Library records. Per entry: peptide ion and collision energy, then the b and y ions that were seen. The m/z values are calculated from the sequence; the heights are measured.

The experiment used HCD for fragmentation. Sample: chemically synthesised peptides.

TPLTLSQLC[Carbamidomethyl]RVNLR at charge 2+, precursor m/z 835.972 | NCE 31
175.119	100.0 [y1]
785.448	35.6 [y13^2]
312.192	17.4 [b3]
413.239	16.3 [b4]
526.324	14.8 [b5]
736.922	12.9 [y12^2]
402.246	11.8 [y3]
1269.698	11.5 [b11]
199.108	10.5 [b2]
573.314	9.4 [y9^2]

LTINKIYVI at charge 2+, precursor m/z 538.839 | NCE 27
846.508	100.0 [b7]
132.102	63.7 [y1]
862.540	63.2 [y7]
215.139	60.3 [b2]
945.577	60.2 [b8]
683.445	41.9 [b6]
231.170	40.5 [y2]
749.456	40.4 [y6]
963.587	21.9 [y8]
570.361	20.5 [b5]
635.413	10.0 [y5]
423.758	9.1 [b7^2]
328.223	7.1 [b3]
431.773	7.0 [y7^2]
442.266	6.4 [b4]
473.292	4.4 [b8^2]
394.234	3.6 [y3]
342.226	2.1 [b6^2]
507.318	1.9 [y4]

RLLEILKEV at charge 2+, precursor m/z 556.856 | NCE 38
738.487	100.0 [b6]
512.319	94.6 [b4]
625.403	90.0 [b5]
866.582	42.1 [b7]
498.316	39.1 [b8^2]
118.086	12.0 [y1]
383.277	10.0 [b3]
375.224	10.0 [y3]